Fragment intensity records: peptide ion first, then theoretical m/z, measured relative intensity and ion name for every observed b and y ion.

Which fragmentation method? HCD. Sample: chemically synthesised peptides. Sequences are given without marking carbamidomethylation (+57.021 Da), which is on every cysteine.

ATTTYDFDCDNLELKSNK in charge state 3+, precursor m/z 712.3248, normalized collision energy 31
147.113 29 (y1), 173.092 62 (b2), 261.156 25 (y2), 348.188 90 (y3),
476.283 55 (y4), 589.367 40 (y5), 610.801 34 (y10^2), 668.314 34 (y11^2),
718.409 51 (y6), 741.848 57 (y12^2), 799.362 84 (y13^2), 831.493 11 (y7),
880.893 100 (y14^2), 931.417 36 (y15^2), 945.536 34 (y8), 981.941 35 (y16^2),
1060.563 23 (y9), 1220.594 25 (y10), 1335.621 22 (y11), 1482.689 9 (y12)

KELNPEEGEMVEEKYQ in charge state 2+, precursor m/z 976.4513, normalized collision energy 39
147.076 100 (y1), 258.145 43 (b2), 310.140 72 (y2), 371.229 56 (b3),
438.235 32 (y3), 485.272 16 (b4), 696.320 13 (y5), 1026.474 31 (b9),
1157.514 12 (b10)

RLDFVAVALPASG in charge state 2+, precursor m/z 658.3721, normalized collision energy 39
163.071 21 (y2), 234.108 13 (y3), 270.192 3 (b2), 331.161 81 (y4),
351.700 10 (b6^2), 385.219 35 (b3), 401.235 8 (b7^2), 436.753 3 (b8^2),
444.245 5 (y5), 532.288 10 (b4), 631.356 15 (b5), 702.393 61 (b6),
801.462 48 (b7), 872.499 100 (b8), 985.583 40 (b9), 1082.636 1 (b10),
1153.673 2 (b11)

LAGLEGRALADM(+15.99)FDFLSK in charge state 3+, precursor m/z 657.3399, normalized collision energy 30
147.113 19 (y1), 185.128 55 (b2), 234.145 27 (y2), 242.150 36 (b3),
347.229 9 (y3), 494.297 17 (y4), 534.296 4 (b11^2), 609.324 8 (y5),
715.361 5 (y12^2), 743.872 21 (y13^2), 756.393 8 (y6), 768.436 10 (b8),
808.393 38 (y14^2), 864.935 11 (y15^2), 893.446 100 (y16^2), 903.428 5 (y7),
928.964 64 (y17^2)

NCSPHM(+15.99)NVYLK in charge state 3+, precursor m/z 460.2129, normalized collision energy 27
147.113 33 (y1), 260.197 19 (y2), 275.081 18 (b2), 423.260 34 (y3),
460.737 71 (y7^2), 509.263 100 (y8^2), 552.779 20 (y9^2), 632.794 22 (y10^2),
783.407 18 (y6), 920.466 7 (y7)

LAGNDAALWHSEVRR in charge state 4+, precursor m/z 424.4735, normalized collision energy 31
175.119 18 (y1), 185.128 17 (b2), 215.648 9 (y3^2), 242.150 2 (b3),
261.812 1 (y6^3), 280.169 1 (y4^2), 323.685 7 (y5^2), 323.839 2 (y7^3),
331.220 1 (y2), 356.193 1 (b4), 361.533 3 (y8^3), 385.212 4 (y9^3),
392.215 32 (y6^2), 408.891 2 (y10^3), 430.288 4 (y3), 447.234 1 (y11^3),
471.220 8 (b5), 485.248 68 (y12^3), 485.254 68 (y7^2), 504.255 1 (y13^3),
527.934 1 (y14^3), 541.796 65 (y8^2), 559.331 2 (y4), 577.315 100 (y9^2),
612.833 65 (y10^2), 646.363 8 (y5), 670.347 57 (y11^2), 726.378 1 (b8),
727.368 15 (y12^2), 755.879 22 (y13^2), 760.884 1 (b14^2), 783.422 3 (y6),
969.501 1 (y7)

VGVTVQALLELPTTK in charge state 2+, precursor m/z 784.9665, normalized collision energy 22
147.113 5 (y1), 157.097 1 (b2), 248.160 4 (y2), 256.166 8 (b3),
349.208 3 (y3), 357.213 17 (b4), 446.261 100 (y4), 456.282 24 (b5),
557.329 3 (y10^2), 559.345 39 (y5), 584.340 14 (b6), 606.864 2 (y11^2),
655.377 15 (b7), 657.387 7 (y12^2), 688.388 35 (y6), 706.922 5 (y13^2),
735.432 3 (y14^2), 768.461 19 (b8), 801.472 38 (y7), 881.545 16 (b9),
914.556 34 (y8), 985.593 38 (y9), 1010.588 25 (b10), 1113.651 59 (y10),
1123.672 38 (b11), 1212.720 17 (y11), 1313.767 12 (y12), 1321.773 2 (b13),
1422.820 1 (b14)

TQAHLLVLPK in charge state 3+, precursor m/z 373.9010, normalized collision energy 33
122.586 1 (y2^2), 147.113 23 (y1), 219.608 1 (b4^2), 230.114 5 (b2),
244.166 100 (y2), 276.150 1 (b5^2), 301.151 1 (b3), 332.692 1 (b6^2),
357.250 14 (y3), 410.276 9 (y7^2), 438.210 10 (b4), 445.795 2 (y8^2),
456.318 6 (y4), 509.824 1 (y9^2), 551.294 7 (b5), 569.402 7 (y5),
664.378 6 (b6), 682.486 7 (y6), 763.446 4 (b7), 819.545 1 (y7)

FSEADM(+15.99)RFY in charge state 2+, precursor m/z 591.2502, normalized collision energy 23
182.081 73 (y1), 235.108 51 (b2), 329.150 14 (y2), 364.150 16 (b3),
435.187 14 (b4), 474.200 21 (y7^2), 485.251 16 (y3), 500.713 29 (b8^2),
517.716 27 (y8^2), 550.214 13 (b5), 632.286 32 (y4), 747.313 57 (y5),
818.350 88 (y6), 853.351 10 (b7), 947.393 100 (y7), 1000.419 7 (b8),
1034.425 62 (y8)

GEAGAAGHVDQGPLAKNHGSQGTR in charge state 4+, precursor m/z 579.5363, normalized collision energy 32
175.119 2 (y1), 187.071 50 (b2), 258.108 6 (b3), 315.130 3 (b4),
371.683 3 (y7^2), 422.562 4 (y12^3), 428.705 5 (y8^2), 484.255 3 (y14^3),
492.752 4 (y9^2), 528.271 6 (y10^2), 601.307 10 (y17^3), 605.300 8 (y6),
620.314 17 (y18^3), 633.339 8 (y12^2), 643.993 33 (y19^3), 661.850 12 (y13^2),
667.672 19 (y20^3), 686.679 76 (y21^3), 710.358 100 (y22^3), 714.342 6 (b23^3),
725.879 7 (y14^2), 742.359 7 (y7), 783.393 16 (y15^2), 832.927 9 (y16^2),
856.402 9 (y8), 929.967 4 (y18^2)